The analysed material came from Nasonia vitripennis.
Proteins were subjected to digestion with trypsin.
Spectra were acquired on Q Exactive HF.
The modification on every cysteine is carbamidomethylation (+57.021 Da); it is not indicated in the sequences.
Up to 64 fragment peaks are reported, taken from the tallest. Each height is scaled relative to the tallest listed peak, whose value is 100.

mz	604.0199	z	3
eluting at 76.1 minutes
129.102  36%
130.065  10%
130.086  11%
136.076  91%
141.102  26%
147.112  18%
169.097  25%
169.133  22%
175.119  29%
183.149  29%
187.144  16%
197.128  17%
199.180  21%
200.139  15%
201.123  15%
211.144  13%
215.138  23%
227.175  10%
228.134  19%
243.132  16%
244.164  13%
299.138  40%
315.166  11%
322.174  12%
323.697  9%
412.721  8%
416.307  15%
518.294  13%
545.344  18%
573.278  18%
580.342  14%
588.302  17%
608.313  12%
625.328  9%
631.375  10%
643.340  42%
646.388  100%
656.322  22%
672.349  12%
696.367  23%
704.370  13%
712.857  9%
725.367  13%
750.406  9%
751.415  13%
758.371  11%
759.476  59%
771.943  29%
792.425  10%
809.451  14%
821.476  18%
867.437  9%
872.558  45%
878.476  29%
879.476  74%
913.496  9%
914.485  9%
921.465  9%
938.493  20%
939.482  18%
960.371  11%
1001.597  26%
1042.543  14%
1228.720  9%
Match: APVNSLNLELITELRK, high
Modified residues: none | Elemental formula: C80H140N22O25 | Error: +1.0 ppm | Matched intensity: 41% | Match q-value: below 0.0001 | Neutral mass: 1809.038 Da | Residues the ladder does not order: N4-L6, E13-R15
Ions assigned:
129.102	y1-H2O
130.086	y1-NH3
141.102	a2
147.112	y1
169.097	b2
200.139	y3-NH3(2+)
315.166	NSL internal
323.697	y5(2+)
545.344	y4
580.342	y15(3+)
625.328	PVNSLN internal
646.388	y5
696.367	b7
759.476	y6
771.943	y13(2+)
792.425	b8-NH3
809.451	b8
821.476	y14(2+)
872.558	y7
921.465	b9-NH3
938.493	b9
1001.597	y8
1228.720	y10